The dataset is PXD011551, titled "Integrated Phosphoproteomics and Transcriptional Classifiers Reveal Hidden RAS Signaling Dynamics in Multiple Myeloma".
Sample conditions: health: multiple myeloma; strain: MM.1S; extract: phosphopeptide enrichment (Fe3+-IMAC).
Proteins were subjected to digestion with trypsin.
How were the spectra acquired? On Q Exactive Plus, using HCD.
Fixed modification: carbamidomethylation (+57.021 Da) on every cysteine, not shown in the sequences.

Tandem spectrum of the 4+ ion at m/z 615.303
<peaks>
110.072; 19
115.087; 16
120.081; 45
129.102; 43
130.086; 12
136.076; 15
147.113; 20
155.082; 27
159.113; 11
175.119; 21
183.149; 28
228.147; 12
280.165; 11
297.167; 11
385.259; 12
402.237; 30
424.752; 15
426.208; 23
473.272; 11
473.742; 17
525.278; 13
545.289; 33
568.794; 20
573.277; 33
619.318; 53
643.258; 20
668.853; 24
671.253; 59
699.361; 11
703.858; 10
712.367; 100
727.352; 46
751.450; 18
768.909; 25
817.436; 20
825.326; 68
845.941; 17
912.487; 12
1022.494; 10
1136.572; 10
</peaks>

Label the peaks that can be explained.
147.113 (y1), 402.237 (y4), 473.272 (y5), 699.361 (y7), 912.487 (y9), 525.278 (y10 2+), 1136.572 (y11), 568.794 (y11 2+), 619.318 (y12 2+), 668.853 (y13 2+), 712.367 (y14 2+), 768.909 (y15 2+), 817.436 (y16 2+), 545.289 (y16 3+), 845.941 (y17 2+), 228.147 (b2), 671.253 (b5), 825.326 (b7), 129.102 (y1-H2O), 130.086 (y1-NH3), 703.858 (y14-NH3 2+), 297.167 (b3-H3PO4), 426.208 (b4-H3PO4), 573.277 (b5-H3PO4), 727.352 (b7-H3PO4), 643.258 (a5), 155.082 (int. PG), 110.072 (H immonium), 120.081 (F immonium)

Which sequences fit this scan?
RAS(ph)EFPGPLSVTSHGRPEAPGTK
Confidence: 99%

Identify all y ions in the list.
y1, y4, y5, y7, y9, y10, y11, y12, y13, y14, y15, y16 and y17.

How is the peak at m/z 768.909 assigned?
The signal at m/z 768.909 corresponds to y15 2+, namely the last 15 residues (LSVTSHGRPEAPGTK), charge 2+.

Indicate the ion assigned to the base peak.
m/z 712.367 corresponds to y14 2+, i.e. the last 14 residues (SVTSHGRPEAPGTK), charge 2+.